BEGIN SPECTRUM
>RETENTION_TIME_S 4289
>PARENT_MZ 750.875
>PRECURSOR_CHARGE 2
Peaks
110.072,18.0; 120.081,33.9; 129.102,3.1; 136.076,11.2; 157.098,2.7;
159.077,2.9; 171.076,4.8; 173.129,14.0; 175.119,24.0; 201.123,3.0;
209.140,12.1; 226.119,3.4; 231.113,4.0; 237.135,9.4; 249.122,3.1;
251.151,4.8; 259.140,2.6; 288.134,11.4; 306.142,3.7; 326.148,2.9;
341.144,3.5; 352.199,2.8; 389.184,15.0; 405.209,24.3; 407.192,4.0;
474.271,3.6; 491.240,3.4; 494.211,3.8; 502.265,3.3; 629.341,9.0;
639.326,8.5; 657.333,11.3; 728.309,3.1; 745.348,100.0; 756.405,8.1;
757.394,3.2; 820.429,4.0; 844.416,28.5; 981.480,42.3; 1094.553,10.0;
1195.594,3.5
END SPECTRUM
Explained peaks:
110.072: H immonium
120.081: F immonium
159.077: b2
175.119: y1
209.140: internal HV-CO
226.119: internal PQ
231.113: internal TF-H2O
237.135: internal HV
249.122: internal TF
251.151: internal LH
288.134: b3-H2O
306.142: b3
341.144: internal PQD
352.199: internal TLH
389.184: b4-H2O
405.209: y3
407.192: b4
491.240: y8++
502.265: b5-H2O
629.341: a6
639.326: b6-H2O
657.333: b6
728.309: y6-NH3
745.348: y6
756.405: b7
844.416: y7
981.480: y8
1094.553: y9
1195.594: y10
ID: GTFTLHVPQDTER [high]
Backbone bonds with an ion: 8 of 12; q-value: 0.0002; Organism: Homo sapiens; Order taken from the database: G1-T2, P8-D10, T11-E12

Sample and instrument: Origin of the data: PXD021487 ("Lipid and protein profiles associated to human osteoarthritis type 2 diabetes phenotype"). Organism(s): Homo sapiens. Sample conditions: material: cartilage; clinical group: osteoarthritis. Enzyme: trypsin. How were the spectra acquired? On Q Exactive, using HCD.